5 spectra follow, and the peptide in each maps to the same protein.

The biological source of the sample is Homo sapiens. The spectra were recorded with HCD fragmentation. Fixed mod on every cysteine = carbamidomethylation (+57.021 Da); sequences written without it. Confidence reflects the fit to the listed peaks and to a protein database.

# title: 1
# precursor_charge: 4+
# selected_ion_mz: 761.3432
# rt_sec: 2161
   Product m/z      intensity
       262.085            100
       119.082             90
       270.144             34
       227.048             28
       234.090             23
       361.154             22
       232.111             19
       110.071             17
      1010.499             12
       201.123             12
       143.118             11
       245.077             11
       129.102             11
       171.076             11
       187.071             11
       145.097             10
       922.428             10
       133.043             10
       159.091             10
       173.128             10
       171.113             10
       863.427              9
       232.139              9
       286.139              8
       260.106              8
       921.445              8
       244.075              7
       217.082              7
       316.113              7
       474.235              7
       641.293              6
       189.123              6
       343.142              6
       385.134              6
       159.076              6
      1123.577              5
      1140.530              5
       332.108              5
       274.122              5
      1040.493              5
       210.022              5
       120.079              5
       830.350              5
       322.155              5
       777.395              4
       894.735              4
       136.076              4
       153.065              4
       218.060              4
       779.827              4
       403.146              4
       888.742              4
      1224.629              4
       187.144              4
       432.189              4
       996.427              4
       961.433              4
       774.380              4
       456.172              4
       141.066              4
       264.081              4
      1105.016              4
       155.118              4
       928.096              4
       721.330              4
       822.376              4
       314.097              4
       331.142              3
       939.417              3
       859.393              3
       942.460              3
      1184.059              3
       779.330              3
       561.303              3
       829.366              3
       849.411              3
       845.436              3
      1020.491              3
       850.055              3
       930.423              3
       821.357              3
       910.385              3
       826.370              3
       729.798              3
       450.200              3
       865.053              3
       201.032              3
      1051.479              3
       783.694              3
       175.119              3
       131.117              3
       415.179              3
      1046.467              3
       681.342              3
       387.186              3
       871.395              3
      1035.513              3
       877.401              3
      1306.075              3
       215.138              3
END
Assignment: TCVADESAEN[+0.9840]CDKSLHTLFGDKLCTVA, probability 99%
Fragment matches: 189.12 (y2), 450.20 (y4), 863.43 (y8), 1010.50 (y9), 1123.58 (y10), 1224.63 (y11), 681.34 (y12^2+), 1040.49 (y18^2+), 1105.02 (y19^2+), 1140.53 (y20^2+), 1184.06 (y21^2+), 1306.08 (y23^2+), 894.74 (y24^3+), 262.09 (b2), 361.15 (b3), 432.19 (b4), 865.05 (b23^3+), 171.11 (y2-H2O), 244.08 (b2-H2O), 343.14 (b3-H2O), 234.09 (a2), 286.14 (int. VAD), 314.10 (int. DES-H2O), 316.11 (int. ADE), 331.14 (int. CVA), 332.11 (int. DES), 403.15 (int. ADES), 415.18 (int. VADE), 474.24 (int. LCTV), 110.07 (immonium H), 120.08 (immonium F), 133.04 (immonium C(cam))

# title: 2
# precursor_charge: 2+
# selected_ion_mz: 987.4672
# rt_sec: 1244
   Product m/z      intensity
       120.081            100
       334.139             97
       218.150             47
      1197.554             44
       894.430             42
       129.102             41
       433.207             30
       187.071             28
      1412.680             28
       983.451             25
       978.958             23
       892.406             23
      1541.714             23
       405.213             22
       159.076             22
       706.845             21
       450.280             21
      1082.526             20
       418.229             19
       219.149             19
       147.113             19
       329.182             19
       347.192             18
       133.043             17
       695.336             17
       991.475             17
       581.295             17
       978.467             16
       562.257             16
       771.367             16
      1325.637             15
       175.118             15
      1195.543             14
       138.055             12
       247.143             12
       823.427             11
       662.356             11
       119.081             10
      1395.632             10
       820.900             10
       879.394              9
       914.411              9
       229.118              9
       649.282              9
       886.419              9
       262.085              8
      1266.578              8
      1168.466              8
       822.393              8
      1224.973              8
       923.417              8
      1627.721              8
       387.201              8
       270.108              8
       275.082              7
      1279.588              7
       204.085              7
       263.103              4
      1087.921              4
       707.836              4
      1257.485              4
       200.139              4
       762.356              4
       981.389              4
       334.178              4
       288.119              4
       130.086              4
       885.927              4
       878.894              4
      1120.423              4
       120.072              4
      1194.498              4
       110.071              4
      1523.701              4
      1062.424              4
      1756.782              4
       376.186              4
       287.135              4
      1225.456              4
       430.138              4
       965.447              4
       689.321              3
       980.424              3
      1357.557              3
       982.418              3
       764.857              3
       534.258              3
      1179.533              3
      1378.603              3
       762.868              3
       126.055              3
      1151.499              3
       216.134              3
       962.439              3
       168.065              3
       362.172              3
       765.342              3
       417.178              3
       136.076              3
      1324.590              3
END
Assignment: ADFVESKDVCKNYAEAK, probability 99%
Fragment matches: 147.11 (y1), 218.15 (y2), 347.19 (y3), 418.23 (y4), 581.30 (y5), 695.34 (y6), 823.43 (y7), 983.45 (y8), 1082.53 (y9), 1197.55 (y10), 1325.64 (y11), 1412.68 (y12), 706.85 (y12^2+), 1541.71 (y13), 771.37 (y13^2+), 820.90 (y14^2+), 894.43 (y15^2+), 187.07 (b2), 334.14 (b3), 433.21 (b4), 562.26 (b5), 649.28 (b6), 892.41 (b8), 991.48 (b9), 1151.50 (b10), 1279.59 (b11), 1627.72 (b14), 1756.78 (b15), 878.89 (b15^2+), 914.41 (b16^2+), 129.10 (y1-H2O), 130.09 (y1-NH3), 200.14 (y2-H2O), 329.18 (y3-H2O), 965.45 (y8-H2O), 1179.53 (y10-H2O), 1523.70 (y13-H2O), 762.36 (y13-H2O^2+), 885.93 (y15-NH3^2+), 159.08 (a2), 405.21 (a4), 534.26 (a5), 978.47 (p-H2O^2+), 978.96 (p-NH3^2+), 216.13 (int. SK), 219.15 (int. FV-CO), 229.12 (int. VE), 247.14 (int. FV), 263.10 (int. DF), 362.17 (int. DFV), 376.19 (int. FVE), 120.08 (immonium F), 133.04 (immonium C(cam)), 136.08 (immonium Y)

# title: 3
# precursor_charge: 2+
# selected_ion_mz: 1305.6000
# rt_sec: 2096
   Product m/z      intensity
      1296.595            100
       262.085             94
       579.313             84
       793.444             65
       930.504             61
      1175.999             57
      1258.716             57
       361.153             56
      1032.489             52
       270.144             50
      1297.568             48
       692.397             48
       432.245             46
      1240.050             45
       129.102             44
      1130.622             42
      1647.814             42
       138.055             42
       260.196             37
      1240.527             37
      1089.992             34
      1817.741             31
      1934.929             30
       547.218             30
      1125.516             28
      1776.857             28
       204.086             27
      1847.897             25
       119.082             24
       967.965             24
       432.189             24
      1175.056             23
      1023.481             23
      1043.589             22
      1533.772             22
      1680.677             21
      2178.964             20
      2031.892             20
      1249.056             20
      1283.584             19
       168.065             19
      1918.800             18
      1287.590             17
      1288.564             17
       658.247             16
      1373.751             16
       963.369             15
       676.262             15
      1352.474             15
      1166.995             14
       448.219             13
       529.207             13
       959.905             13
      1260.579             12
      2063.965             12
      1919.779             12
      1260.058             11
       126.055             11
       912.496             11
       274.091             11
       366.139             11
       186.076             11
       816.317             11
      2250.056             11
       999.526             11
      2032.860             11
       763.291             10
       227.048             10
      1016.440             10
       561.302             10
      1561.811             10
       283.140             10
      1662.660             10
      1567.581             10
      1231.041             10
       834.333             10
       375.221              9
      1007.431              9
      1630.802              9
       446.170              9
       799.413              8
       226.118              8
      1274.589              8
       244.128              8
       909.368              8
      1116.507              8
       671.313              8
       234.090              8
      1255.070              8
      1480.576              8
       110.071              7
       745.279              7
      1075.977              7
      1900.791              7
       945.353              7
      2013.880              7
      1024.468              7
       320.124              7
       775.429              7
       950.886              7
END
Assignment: TCVADESAENCDKSLHTLFGDKL, probability 99%
Fragment matches: 260.20 (y2), 375.22 (y3), 432.25 (y4), 579.31 (y5), 692.40 (y6), 793.44 (y7), 930.50 (y8), 1043.59 (y9), 1130.62 (y10), 1258.72 (y11), 1373.75 (y12), 1533.77 (y13), 1647.81 (y14), 1776.86 (y15), 1847.90 (y16), 1934.93 (y17), 967.97 (y17^2+), 2063.97 (y18), 1032.49 (y18^2+), 2250.06 (y20), 1125.52 (y20^2+), 1175.06 (y21^2+), 1255.07 (y22^2+), 262.09 (b2), 361.15 (b3), 432.19 (b4), 547.22 (b5), 676.26 (b6), 763.29 (b7), 834.33 (b8), 963.37 (b9), 1352.47 (b12), 1480.58 (b13), 1680.68 (b15), 1817.74 (b16), 909.37 (b16^2+), 1918.80 (b17), 959.91 (b17^2+), 2031.89 (b18), 1016.44 (b18^2+), 2178.96 (b19), 1176.00 (b21^2+), 1240.05 (b22^2+), 561.30 (y5-H2O), 775.43 (y7-H2O), 912.50 (y8-H2O), 1630.80 (y14-NH3), 1023.48 (y18-H2O^2+), 1116.51 (y20-H2O^2+), 529.21 (b5-H2O), 658.25 (b6-H2O), 745.28 (b7-H2O), 816.32 (b8-H2O), 945.35 (b9-H2O), 1662.66 (b15-H2O), 1900.79 (b17-H2O), 950.89 (b17-H2O^2+), 2013.88 (b18-H2O), 1007.43 (b18-H2O^2+), 1167.00 (b21-H2O^2+), 1231.04 (b22-H2O^2+), 234.09 (a2), 1296.60 (p-H2O^2+), 244.13 (int. DK), 320.12 (int. FGD), 446.17 (int. CVAD), 448.22 (int. FGDK), 110.07 (immonium H)

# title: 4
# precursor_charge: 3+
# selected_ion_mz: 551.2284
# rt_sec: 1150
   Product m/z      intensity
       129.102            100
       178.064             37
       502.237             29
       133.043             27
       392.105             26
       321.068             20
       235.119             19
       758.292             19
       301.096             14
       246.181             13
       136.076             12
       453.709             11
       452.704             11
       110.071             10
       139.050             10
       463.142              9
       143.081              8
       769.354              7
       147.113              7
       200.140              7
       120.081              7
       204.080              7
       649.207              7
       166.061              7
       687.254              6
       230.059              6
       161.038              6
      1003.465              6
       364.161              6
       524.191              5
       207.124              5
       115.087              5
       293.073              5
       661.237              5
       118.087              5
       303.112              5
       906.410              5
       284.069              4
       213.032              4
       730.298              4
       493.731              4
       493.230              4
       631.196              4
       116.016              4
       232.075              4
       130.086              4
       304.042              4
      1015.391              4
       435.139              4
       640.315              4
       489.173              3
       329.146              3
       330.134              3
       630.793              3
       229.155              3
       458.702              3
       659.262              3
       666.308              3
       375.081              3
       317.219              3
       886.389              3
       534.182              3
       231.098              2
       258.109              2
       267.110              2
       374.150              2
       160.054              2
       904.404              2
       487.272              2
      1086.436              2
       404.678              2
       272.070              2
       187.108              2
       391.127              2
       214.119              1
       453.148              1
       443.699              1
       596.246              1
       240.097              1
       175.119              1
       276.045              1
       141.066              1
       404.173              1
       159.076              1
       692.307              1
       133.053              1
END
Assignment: CCAAADPHECYAKV, probability 99%
Fragment matches: 118.09 (y1), 246.18 (y2), 317.22 (y3), 640.32 (y5), 769.35 (y6), 906.41 (y7), 453.71 (y7^2+), 1003.47 (y8), 502.24 (y8^2+), 630.79 (y11^2+), 666.31 (y12^2+), 321.07 (b2), 392.11 (b3), 463.14 (b4), 534.18 (b5), 649.21 (b6), 229.16 (y2-NH3), 493.23 (y8-H2O^2+), 631.20 (b6-H2O), 133.04 (a1), 293.07 (a2), 214.12 (int. AAA), 258.11 (int. AAD), 303.11 (int. CAA), 329.15 (int. AAAD), 364.16 (int. PHE), 374.15 (int. CAAA), 524.19 (int. PHEC), 687.25 (int. PHECY), 758.29 (int. PHECYA), 110.07 (immonium H), 136.08 (immonium Y), 493.73 (y8-H2O^2+ isotope)

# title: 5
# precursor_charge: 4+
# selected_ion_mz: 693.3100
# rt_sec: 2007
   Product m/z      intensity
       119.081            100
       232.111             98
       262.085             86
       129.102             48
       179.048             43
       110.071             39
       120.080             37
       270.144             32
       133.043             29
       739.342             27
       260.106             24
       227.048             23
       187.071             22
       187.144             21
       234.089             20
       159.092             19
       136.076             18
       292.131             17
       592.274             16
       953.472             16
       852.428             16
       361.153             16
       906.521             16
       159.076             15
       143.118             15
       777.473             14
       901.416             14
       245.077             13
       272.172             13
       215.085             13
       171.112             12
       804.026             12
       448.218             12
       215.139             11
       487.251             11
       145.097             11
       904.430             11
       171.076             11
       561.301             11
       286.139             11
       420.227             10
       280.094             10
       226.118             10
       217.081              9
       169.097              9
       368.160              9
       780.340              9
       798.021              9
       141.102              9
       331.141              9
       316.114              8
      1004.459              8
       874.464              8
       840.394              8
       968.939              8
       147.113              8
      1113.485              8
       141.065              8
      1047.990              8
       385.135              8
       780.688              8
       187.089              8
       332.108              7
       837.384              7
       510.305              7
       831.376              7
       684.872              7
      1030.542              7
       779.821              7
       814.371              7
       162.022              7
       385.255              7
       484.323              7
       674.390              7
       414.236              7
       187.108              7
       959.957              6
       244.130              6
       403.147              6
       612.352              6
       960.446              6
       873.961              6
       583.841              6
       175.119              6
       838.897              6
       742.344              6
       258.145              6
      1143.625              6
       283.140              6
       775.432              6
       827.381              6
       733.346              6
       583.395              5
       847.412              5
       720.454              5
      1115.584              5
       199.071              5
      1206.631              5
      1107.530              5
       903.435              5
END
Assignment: TCVADESAENCDKSLHTLFGDKLC, probability 99%
Fragment matches: 179.05 (y1), 292.13 (y2), 420.23 (y3), 592.27 (y5), 739.34 (y6), 852.43 (y7), 953.47 (y8), 847.41 (y14^2+), 904.43 (y15^2+), 968.94 (y16^2+), 1004.46 (y17^2+), 1047.99 (y18^2+), 780.34 (y20^3+), 804.03 (y21^3+), 262.09 (b2), 361.15 (b3), 838.90 (y14-NH3^2+), 234.09 (a2), 286.14 (int. VAD), 316.11 (int. ADE), 331.14 (int. CVA), 332.11 (int. DES), 403.15 (int. ADES), 414.24 (int. GDKL), 448.22 (int. FGDK), 110.07 (immonium H), 120.08 (immonium F), 133.04 (immonium C(cam))

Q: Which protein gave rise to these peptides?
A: Albumin (ALB, P02768).

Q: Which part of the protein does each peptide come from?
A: TCVADESAENCDKSLHTLFGDKL (76-98), TCVADESAENCDKSLHTLFGDKLC (76-99), TCVADESAENCDKSLHTLFGDKLCTVA (76-102), ADFVESKDVCKNYAEAK (331-347), CCAAADPHECYAKV (384-397).

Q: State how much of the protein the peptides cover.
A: 58 of 609 residues (10%).